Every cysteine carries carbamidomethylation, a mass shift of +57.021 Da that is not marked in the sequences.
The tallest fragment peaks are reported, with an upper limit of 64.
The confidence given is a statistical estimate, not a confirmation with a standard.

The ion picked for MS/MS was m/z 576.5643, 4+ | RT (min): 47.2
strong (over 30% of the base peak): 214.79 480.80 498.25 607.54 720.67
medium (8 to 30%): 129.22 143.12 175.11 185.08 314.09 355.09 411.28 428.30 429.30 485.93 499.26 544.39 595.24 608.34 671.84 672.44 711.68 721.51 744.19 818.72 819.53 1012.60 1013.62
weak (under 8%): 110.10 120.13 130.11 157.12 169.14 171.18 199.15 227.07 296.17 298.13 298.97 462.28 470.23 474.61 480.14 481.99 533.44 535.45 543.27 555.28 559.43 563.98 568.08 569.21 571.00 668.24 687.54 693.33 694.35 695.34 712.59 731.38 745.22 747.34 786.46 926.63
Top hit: AVPSPSEPVPESGVVSIKDPRR (confident)
Calculated monoisotopic mass: 2302.2281 Da; Matched intensity: 55%; Backbone bonds with an ion: 13 of 21; Source protein: Microtubule-associated protein (Map4, A0A0G2JFH2); Location: 427-448; Protein's organism: Mus musculus
Matched peaks: 143.12 is a2 | 171.18 is b2 | 175.11 is y1 | 214.79 is y3++ | 314.09 is y2-NH3 | 355.09 is b4 | 411.28 is y3-NH3 | 428.30 is y3 | 429.30 is y3 iso1 | 480.80 is y13+++ | 485.93 is y8++ | 535.45 is y9++ | 543.27 is y4 | 563.98 is y10++ | 607.54 is y11++ | 668.24 is b7 | 671.84 is y12++ | 711.68 is y13-H2O++ or y20+++ | 720.67 is y13++ | 747.34 is b8-H2O | 818.72 is y15++ | 926.63 is y17++

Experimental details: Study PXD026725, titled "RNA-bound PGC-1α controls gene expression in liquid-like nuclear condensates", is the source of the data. Species of origin: Mus musculus. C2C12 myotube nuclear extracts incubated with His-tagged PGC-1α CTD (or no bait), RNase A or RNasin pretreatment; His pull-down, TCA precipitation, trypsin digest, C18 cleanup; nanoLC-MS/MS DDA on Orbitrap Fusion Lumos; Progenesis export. The digest was prepared with trypsin. Fragments were measured at unit resolution, so match them within 0.5 m/z.